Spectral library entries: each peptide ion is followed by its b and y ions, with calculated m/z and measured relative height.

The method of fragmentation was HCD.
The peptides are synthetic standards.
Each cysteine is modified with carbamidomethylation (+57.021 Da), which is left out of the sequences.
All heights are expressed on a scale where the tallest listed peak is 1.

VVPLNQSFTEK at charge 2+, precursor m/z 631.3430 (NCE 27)
147.113 0.01 (y1), 199.144 0.07 (b2)
524.271 0.02 (y4), 532.275 1.00 (y9^2)
581.809 0.01 (y10^2), 611.304 0.02 (y5)
739.362 0.01 (y6), 853.405 0.08 (y7)
966.489 0.03 (y8), 1063.542 0.15 (y9)

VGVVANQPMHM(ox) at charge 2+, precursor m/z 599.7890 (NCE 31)
157.097 0.21 (b2), 166.053 0.11 (y1)
256.166 0.99 (b3), 303.112 0.30 (y2)
355.234 0.12 (b4), 387.157 0.03 (y6^2)
422.676 0.02 (y7^2), 426.271 0.07 (b5)
434.153 0.05 (y3), 472.210 0.10 (y8^2)
521.744 0.02 (y9^2), 531.205 1.00 (y4)
540.314 0.03 (b6), 659.264 0.07 (y5)
668.373 0.05 (b7), 773.307 0.41 (y6)
844.344 0.86 (y7), 943.412 0.42 (y8)
1042.481 0.03 (y9), 1099.502 0.09 (y10)

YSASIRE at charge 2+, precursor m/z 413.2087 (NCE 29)
251.103 0.11 (b2), 304.162 0.03 (y2)
417.246 0.05 (y3), 504.278 0.26 (y4)
575.315 0.78 (y5), 662.347 1.00 (y6)

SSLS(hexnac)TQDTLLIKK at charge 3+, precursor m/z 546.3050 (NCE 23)
147.113 0.39 (y1), 175.071 0.93 (b2)
275.208 0.99 (y2), 288.155 0.39 (b3)
388.292 0.45 (y3), 501.376 0.34 (y4)
530.324 0.46 (y9^2), 675.380 0.58 (y10^2)
715.508 0.88 (y6), 731.922 1.00 (y11^2)
775.438 0.17 (y12^2), 830.535 0.43 (y7)
958.593 0.61 (y8), 1059.641 0.82 (y9)

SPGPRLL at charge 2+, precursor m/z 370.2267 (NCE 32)
132.102 0.02 (y1), 185.092 0.07 (b2)
242.114 0.02 (b3), 249.674 0.03 (y4^2)
326.711 0.34 (y6^2), 401.287 0.03 (y3)
498.340 0.29 (y4), 555.361 1.00 (y5)
652.414 0.10 (y6)